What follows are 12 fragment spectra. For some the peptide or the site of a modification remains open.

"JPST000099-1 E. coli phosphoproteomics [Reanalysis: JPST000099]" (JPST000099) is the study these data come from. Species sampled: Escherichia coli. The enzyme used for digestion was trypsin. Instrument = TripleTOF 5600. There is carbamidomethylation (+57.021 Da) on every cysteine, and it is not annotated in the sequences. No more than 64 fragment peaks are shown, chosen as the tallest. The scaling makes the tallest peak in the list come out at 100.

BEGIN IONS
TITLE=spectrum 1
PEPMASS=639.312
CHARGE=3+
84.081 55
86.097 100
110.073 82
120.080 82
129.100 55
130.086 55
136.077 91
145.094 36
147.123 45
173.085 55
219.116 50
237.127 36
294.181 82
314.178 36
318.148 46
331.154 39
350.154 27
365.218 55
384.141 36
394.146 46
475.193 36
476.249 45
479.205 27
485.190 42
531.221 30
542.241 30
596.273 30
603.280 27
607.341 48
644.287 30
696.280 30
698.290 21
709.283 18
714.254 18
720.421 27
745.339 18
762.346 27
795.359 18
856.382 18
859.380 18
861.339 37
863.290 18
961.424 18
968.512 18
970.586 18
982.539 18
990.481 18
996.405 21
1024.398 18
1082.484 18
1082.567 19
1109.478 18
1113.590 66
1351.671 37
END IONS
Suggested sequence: ATYTQTHMDFIIEAFK
Probability: 90%
Share of listed intensity explained: 45%
Backbone bonds with an ion: 6 of 15
Organism: Escherichia coli
Identified fragments:
ion	m/z
K-NH3 immonium	84.08
L/I immonium	86.10
H immonium	110.07
F immonium	120.08
y1-NH3	130.09
Y immonium	136.08
a2	145.09
y2	294.18
b3-H2O	318.15
y3	365.22
int. MDF	394.15
y4-H2O	476.25
y5	607.34
y6	720.42
y8	982.54
y11	1351.67

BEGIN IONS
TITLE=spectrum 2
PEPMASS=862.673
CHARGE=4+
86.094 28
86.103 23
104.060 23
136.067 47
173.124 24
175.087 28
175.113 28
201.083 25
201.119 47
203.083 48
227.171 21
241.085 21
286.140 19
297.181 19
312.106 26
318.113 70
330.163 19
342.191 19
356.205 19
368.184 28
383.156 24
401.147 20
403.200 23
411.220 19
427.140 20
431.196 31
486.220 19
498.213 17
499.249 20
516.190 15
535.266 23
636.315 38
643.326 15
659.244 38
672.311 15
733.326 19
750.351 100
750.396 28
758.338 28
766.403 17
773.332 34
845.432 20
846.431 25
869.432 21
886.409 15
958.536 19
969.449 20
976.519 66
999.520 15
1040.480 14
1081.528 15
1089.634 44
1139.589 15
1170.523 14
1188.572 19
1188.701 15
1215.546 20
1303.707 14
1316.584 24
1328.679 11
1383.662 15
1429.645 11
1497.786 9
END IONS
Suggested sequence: MADLLDATHGYQLTDVAEEADVLLLNTCSIR
Probability: 90%
Share of listed intensity explained: 32%
Backbone bonds with an ion: 9 of 30
Organism: Escherichia coli
Identified fragments:
ion	m/z
b2	203.08
int. DVA	286.14
b3	318.11
a4	403.20
b4	431.20
y4	535.27
y5	636.32
y6-NH3	733.33
y6	750.35
y7-H2O	845.43
y8	976.52
b11-H2O	1170.52
y11	1303.71
b12	1316.58

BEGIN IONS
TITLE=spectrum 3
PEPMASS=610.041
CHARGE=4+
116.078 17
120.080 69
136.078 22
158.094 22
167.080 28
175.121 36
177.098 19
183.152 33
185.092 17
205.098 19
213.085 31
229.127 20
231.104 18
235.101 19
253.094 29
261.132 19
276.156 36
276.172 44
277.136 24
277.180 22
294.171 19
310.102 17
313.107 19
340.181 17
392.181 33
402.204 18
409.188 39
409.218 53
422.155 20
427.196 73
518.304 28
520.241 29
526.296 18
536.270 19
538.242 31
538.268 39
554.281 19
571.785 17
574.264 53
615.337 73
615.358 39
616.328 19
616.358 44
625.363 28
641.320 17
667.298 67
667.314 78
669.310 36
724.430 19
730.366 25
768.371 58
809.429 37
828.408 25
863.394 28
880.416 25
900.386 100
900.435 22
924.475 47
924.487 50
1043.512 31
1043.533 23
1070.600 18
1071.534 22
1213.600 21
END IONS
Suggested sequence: DHRPYVVGFAAETNNVEEYAR
Probability: 99%
Share of listed intensity explained: 38%
Backbone bonds with an ion: 13 of 20
Organism: Escherichia coli
Identified fragments:
ion	m/z
F immonium	120.08
Y immonium	136.08
y1-NH3	158.09
y1	175.12
b3(2+)	205.10
y2-NH3	229.13
b2	253.09
b3	409.19
y3	409.22
int. EEY	422.16
y4-H2O	520.24
b9(2+)	536.27
y4	538.27
int. HRPY	554.28
b10(2+)	571.79
y5	667.30
b5	669.31
b6	768.37
y7-NH3	863.39
y7	880.42
b8	924.48
a9	1043.53
b9	1071.53
b11	1213.60

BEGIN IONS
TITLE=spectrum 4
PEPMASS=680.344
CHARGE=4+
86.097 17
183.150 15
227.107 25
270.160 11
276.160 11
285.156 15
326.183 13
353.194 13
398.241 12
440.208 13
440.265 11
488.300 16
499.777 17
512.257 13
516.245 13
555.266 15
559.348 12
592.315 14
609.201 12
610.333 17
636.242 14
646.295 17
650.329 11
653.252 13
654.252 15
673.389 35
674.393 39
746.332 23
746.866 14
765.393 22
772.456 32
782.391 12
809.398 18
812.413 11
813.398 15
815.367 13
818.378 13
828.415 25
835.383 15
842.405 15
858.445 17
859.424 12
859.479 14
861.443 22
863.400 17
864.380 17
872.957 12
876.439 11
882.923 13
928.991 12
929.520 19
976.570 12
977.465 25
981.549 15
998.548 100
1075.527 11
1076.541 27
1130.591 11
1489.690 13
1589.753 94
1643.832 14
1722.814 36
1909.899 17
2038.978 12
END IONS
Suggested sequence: NRSNT[+79.9663]PILVDGKDVMPEVNAVLEK
Probability: 70%
Runners-up: NRS[+79.9663]NTPILVDGKDVMPEVNAVLEK (prob. 15%)
Organism: Escherichia coli
Identified fragments (first sequence):
ion	m/z
L/I immonium	86.10
y2	276.16
int. VNA	285.16
int. NAVL	398.24
y4	488.30
y9(2+)	499.78
b5-H3PO4	555.27
y5	559.35
b5	653.25
y6	673.39
b7-H3PO4	765.39
y7	772.46
y15-H2O(2+)	813.40
y9	998.55
b9	1075.53
b14	1589.75
y15	1643.83

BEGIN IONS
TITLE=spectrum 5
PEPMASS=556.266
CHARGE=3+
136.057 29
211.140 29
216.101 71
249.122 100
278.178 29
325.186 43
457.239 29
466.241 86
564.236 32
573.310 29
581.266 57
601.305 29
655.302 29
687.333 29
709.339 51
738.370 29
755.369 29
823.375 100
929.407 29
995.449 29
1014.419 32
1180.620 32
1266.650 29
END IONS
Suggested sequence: FEPLNATANQDYQR
Probability: 90%
Share of listed intensity explained: 66%
Backbone bonds with an ion: 6 of 13
Organism: Escherichia coli
Identified fragments:
ion	m/z
a2	249.12
int. PLN	325.19
y3	466.24
y4-NH3	564.24
a5	573.31
y4	581.27
b5	601.31
b6-NH3	655.30
y12-NH3(2+)	687.33
y5	709.34
b7-H2O	755.37
y6	823.38
y8	995.45

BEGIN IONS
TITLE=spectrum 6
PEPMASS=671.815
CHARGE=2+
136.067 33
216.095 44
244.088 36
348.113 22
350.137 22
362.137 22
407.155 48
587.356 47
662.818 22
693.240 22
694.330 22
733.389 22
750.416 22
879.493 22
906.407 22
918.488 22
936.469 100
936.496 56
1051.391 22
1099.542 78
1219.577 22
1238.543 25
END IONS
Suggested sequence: NEYGEYGLAAQK
Probability: 90%
Share of listed intensity explained: 54%
Backbone bonds with an ion: 4 of 11
Organism: Escherichia coli
Identified fragments:
ion	m/z
a2	216.10
int. EYG	350.14
b3	407.16
y6	587.36
precursor-H2O(2+)	662.82
y7-NH3	733.39
y7	750.42
y9	936.47
y10	1099.54

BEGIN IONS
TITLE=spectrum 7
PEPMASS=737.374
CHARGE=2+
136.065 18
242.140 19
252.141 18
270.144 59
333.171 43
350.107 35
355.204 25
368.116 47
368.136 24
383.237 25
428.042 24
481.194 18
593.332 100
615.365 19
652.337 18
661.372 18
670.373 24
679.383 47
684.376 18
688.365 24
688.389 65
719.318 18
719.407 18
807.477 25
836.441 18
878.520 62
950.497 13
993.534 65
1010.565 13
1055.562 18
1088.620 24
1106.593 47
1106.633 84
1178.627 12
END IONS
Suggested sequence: S[+79.9663]SILDATIFLADK
Probability: 80%
Runners-up: SS[+79.9663]ILDATIFLADK (prob. 10%)
Organism: Escherichia coli
Identified fragments (first sequence):
ion	m/z
b3-H3PO4	270.14
y3	333.17
b3-H2O	350.11
b3	368.12
b4	481.19
y5	593.33
precursor-H3PO4(2+)	688.39
y7	807.48
y9	993.53
y10-H2O	1088.62
y10	1106.59

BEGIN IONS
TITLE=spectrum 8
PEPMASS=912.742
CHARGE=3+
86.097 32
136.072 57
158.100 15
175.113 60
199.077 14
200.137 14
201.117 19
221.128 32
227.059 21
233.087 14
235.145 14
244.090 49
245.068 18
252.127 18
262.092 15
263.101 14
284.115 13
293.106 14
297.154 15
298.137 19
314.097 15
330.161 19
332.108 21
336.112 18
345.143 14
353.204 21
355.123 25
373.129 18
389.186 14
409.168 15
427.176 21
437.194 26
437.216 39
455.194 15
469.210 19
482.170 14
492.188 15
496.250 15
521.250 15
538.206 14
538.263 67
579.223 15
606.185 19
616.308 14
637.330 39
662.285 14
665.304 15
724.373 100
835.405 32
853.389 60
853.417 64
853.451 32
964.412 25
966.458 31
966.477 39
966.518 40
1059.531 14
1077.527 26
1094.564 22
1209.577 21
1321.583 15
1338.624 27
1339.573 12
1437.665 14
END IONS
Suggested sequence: YEDESLNLGDYVEDQIESVTFDR
Probability: 99%
Share of listed intensity explained: 37%
Backbone bonds with an ion: 11 of 22
Organism: Escherichia coli
Identified fragments:
ion	m/z
L/I immonium	86.10
int. DES-H2O	314.10
int. DES	332.11
y3	437.22
y4	538.26
y5	637.33
y6	724.37
y7-H2O	835.41
y7	853.42
b8	964.41
y8	966.48
y9-NH3	1077.53
y9	1094.56
y10	1209.58
y11-NH3	1321.58
y11	1338.62
y12	1437.67

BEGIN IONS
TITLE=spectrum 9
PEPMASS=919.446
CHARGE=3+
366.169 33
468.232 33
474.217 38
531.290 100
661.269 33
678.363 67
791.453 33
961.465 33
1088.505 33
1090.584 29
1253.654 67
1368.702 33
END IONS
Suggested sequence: TQTAPVAT[+79.9663]PQELADYDAIIFGTPTR
Probability: 55%
Runners-up: T[+79.9663]QTAPVATPQELADYDAIIFGTPTR (prob. 15%); TQT[+79.9663]APVATPQELADYDAIIFGTPTR (prob. 15%)
Organism: Escherichia coli
Identified fragments (first sequence):
ion	m/z
y5	531.29
y6	678.36
y7	791.45
y10	1090.58
y11	1253.65
y12	1368.70

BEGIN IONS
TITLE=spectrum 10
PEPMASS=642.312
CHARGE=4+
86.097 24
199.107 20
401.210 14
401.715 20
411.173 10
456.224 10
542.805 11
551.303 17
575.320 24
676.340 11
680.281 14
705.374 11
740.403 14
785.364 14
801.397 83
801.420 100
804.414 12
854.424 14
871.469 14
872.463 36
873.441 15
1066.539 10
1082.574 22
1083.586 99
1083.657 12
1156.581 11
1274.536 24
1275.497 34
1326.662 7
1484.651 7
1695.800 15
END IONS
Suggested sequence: IHLDASM[+15.9949]SCAGDPIPLAPETVAER
Probability: 60%
Runners-up: other (prob. 40%)
Identified fragments:
ion	m/z
L/I immonium	86.10
y7(2+)	401.21
y5	575.32
y7	801.42
y8-H2O	854.42
y8	872.46
y10	1082.57
b12	1274.54
b14	1484.65

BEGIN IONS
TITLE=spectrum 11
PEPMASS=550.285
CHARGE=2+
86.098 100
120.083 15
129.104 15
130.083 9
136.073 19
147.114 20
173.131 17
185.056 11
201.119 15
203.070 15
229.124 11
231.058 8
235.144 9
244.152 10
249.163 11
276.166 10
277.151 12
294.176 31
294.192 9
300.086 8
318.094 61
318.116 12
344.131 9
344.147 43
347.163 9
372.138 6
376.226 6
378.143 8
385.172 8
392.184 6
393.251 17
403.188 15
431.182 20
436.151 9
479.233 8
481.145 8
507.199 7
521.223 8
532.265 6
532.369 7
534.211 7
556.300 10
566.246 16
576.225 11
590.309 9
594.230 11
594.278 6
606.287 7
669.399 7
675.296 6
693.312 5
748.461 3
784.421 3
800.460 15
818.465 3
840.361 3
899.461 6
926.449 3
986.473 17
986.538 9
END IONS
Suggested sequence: ISDDLYVFK
Probability: 99%
Share of listed intensity explained: 54%
Backbone bonds with an ion: 7 of 8
Organism: Escherichia coli
Identified fragments:
ion	m/z
L/I immonium	86.10
F immonium	120.08
y1-H2O	129.10
Y immonium	136.07
y1	147.11
a2	173.13
y2-NH3	277.15
y2	294.18
int. SDD-H2O	300.09
int. SDD	318.09
int. DDL	344.15
y3-NH3	376.23
int. DLY	392.18
y3	393.25
b4	431.18
y5	669.40
y6	784.42
y7	899.46
y8	986.47

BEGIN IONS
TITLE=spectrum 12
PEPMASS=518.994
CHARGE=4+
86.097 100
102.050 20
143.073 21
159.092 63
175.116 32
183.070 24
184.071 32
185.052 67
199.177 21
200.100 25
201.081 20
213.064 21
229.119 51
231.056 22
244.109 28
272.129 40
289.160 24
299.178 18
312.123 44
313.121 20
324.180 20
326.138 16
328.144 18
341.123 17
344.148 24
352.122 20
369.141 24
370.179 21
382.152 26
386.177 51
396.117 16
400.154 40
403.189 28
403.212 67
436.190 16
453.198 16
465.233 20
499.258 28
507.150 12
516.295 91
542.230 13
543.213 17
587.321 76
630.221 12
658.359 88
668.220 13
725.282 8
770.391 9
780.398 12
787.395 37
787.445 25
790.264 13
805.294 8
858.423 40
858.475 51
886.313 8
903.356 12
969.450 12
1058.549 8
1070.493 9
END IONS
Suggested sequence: DDSNGWDLLAQAEAALNNR
Probability: 99%
Share of listed intensity explained: 51%
Backbone bonds with an ion: 11 of 18
Organism: Escherichia coli
Identified fragments:
ion	m/z
L/I immonium	86.10
W immonium	159.09
y1	175.12
int. AQ	200.10
int. DL	229.12
b2	231.06
y2-NH3	272.13
y2	289.16
y3-NH3	386.18
y3	403.21
y4-NH3	499.26
y4	516.30
y5	587.32
y6	658.36
y7-NH3	770.39
y7	787.40
b7	790.26
y8	858.42
b8-NH3	886.31
b8	903.36
y9-NH3	969.45